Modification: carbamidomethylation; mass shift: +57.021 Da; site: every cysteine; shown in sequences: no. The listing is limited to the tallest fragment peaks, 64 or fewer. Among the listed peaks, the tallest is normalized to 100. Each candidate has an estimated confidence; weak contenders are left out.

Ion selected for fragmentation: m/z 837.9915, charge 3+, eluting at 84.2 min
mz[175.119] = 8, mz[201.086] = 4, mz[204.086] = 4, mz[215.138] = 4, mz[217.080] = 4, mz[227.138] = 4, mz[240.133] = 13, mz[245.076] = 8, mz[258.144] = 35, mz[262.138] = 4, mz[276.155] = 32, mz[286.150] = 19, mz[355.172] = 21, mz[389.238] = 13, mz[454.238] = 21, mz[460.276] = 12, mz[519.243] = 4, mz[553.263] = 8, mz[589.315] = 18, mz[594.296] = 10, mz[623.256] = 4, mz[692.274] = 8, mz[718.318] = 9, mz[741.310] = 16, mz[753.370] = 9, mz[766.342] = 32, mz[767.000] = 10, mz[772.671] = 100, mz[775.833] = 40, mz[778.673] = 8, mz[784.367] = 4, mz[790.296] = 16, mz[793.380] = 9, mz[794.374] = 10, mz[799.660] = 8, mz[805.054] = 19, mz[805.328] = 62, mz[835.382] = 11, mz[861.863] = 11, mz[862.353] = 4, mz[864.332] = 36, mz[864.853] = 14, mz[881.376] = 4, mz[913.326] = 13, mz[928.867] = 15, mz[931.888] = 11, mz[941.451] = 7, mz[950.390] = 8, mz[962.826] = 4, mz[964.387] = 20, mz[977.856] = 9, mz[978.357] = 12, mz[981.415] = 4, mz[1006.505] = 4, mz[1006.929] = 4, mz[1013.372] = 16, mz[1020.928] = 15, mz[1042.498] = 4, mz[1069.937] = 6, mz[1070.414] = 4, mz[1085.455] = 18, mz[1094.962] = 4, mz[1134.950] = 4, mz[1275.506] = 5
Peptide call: RES(ph)VAS(ph)GDDRAEEDMDEALEK
Certainty: tentative, 50%
Next best: RES(ph)VAS(ph)GDDRAEEDMDEAIEK [tentative, 50%]
Marked peaks (best match): 805.328: prec-H3PO4^3, 775.833: y13^2, 864.332: b8-H3PO4, 258.144: y2-H2O, 276.155: y2, 355.172: b3-H3PO4, 454.238: b4-H3PO4, 286.150: b2, 589.315: y5, 1013.372: b18-H3PO4^2, 790.296: b14-H3PO4^2, 913.326: b16-H3PO4^2, 389.238: y3, 978.357: b17-H3PO4^2 isotope, 460.276: y4, 835.382: y7, 861.863: y15^2, 931.888: y17-H3PO4^2, 718.318: y12^2, 977.856: b17-H3PO4^2, 245.076: internal-ED, 692.274: b6-H3PO4, 623.256: b5, 201.086: internal-AE, 981.415: y18-H3PO4^2, 217.080: internal-ED-CO

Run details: Organisms in this study: Macaca mulatta and Rattus norvegicus. The sample: material: dorsolateral prefrontal cortex; time: 7 years of age; age group: young; extract: heat-stable fraction, TiO2 phosphopeptide enrichment. The proteins were cleaved with trypsin. Measurements were performed with Q Exactive as the instrument.